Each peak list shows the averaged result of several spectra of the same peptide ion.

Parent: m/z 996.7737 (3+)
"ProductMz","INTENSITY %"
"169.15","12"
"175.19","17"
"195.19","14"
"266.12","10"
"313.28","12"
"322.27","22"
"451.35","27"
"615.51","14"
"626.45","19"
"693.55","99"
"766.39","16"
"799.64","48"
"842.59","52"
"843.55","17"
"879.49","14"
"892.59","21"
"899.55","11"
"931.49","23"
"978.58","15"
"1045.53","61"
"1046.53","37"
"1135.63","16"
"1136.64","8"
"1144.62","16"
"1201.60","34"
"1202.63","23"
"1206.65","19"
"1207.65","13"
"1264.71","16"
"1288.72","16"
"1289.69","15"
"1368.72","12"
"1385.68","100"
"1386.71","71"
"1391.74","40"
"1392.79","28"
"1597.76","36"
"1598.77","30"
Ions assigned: y1 at 175.19, b2-17 at 195.19, b3-17 at 266.12, y2 at 322.27, y3 at 451.35, b6 at 626.45, y12(2+) at 693.55, y14(2+) at 799.64, b8 at 892.59, y7 at 931.49, y8 at 1045.53, y8+i at 1046.53, b11 at 1135.63, b11+i at 1136.64, y9 at 1144.62, y10 at 1201.60, y10+i at 1202.63, b12 at 1206.65, b12+i at 1207.65, y11 at 1288.72, y11+i at 1289.69, y12-17 at 1368.72, y12 at 1385.68, y12+i at 1386.71, b14 at 1391.74, b14+i at 1392.79, y14 at 1597.76, y14+i at 1598.77
Call: NPAVMIHEN(+0.98)GAAGQPDPSGVNSYDDEFR (95%)
Modified residues: deamidation on N9 | Elemental formula: C126H186N36O47S

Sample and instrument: Sample species: Zea mays. Fragmentation mode: HCD. MS2 resolution: low (0.5 m/z tolerance).